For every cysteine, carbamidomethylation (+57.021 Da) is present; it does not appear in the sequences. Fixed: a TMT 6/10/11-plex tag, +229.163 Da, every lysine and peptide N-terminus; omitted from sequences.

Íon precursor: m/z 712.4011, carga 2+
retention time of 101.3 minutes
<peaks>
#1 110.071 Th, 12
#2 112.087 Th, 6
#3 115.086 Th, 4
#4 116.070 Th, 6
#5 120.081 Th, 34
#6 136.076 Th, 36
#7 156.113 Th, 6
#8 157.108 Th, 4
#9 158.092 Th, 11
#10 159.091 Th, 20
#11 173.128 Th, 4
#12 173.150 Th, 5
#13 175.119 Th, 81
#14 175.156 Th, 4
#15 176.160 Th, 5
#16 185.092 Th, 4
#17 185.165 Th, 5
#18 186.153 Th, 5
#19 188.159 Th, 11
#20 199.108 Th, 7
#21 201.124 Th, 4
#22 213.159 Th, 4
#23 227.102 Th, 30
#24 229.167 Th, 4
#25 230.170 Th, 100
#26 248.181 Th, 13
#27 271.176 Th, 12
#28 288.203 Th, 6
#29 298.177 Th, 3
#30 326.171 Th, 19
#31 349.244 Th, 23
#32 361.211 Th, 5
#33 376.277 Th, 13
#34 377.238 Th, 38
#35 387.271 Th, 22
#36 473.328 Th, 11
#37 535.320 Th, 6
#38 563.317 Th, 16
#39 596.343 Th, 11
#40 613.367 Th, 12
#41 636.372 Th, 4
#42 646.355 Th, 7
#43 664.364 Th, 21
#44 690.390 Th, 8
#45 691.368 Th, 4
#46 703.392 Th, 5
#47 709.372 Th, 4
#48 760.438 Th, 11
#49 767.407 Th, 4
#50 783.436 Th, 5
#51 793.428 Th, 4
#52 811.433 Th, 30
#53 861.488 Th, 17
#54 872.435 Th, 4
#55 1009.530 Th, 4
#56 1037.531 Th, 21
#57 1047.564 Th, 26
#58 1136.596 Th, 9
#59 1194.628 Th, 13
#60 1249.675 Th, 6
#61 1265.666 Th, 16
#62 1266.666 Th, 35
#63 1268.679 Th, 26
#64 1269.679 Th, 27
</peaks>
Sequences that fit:
  FWTFPEVLR | 0.99
Mods: only the fixed ones
Theoretical neutral mass: 1422.7863 Da
Precursor mass error: +1.0 ppm
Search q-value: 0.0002
Observed mass: 1422.788 Da
Order not fixed by the main ion series: P5-E6
Marked peaks:
175.119: y1 +R
288.203: y2 +L
387.271: y3 +V
613.367: y5 +PE
760.438: y6 +F
861.488: y7 +T
1047.564: y8 +W
377.238: b1 +F
563.317: b2 +W
664.364: b3 +T
811.433: b4 +F
1037.531: b6 +PE
1136.596: b7 +V
1249.675: b8 +L
157.108: y1-H2O
158.092: y1-NH3
271.176: y2-NH3
596.343: y5-NH3
646.355: b3-H2O
793.428: b4-H2O
349.244: a1
535.320: a2
636.372: a3
783.436: a4
1009.530: a6
703.392: prec-H2O++
185.165: internal VL-CO
199.108: internal PE-CO
213.159: internal VL
227.102: internal PE
326.171: internal PEV
112.087: imm R-NH3
120.081: imm F
159.091: imm W
230.170: tag ion

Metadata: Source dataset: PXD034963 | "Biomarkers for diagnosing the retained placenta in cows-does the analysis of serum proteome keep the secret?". Source species: Bos taurus. The study asked whether the serum proteome of dairy cows reveals biomarkers of retained placenta. Serum collected 12-24 h after calving from 9 cows with retained placenta and 6 with physiologic puerperium was compared by TMT-labelled LC-MS/MS, with each run holding five samples plus a pooled internal standard. Recorded for this sample: material: serum; time: 12-24 h after calving; mixed groups: retained placenta and physiologic puerperium samples plus pooled internal standard. Proteins were cut into peptides with trypsin. Instrument used: Q Exactive.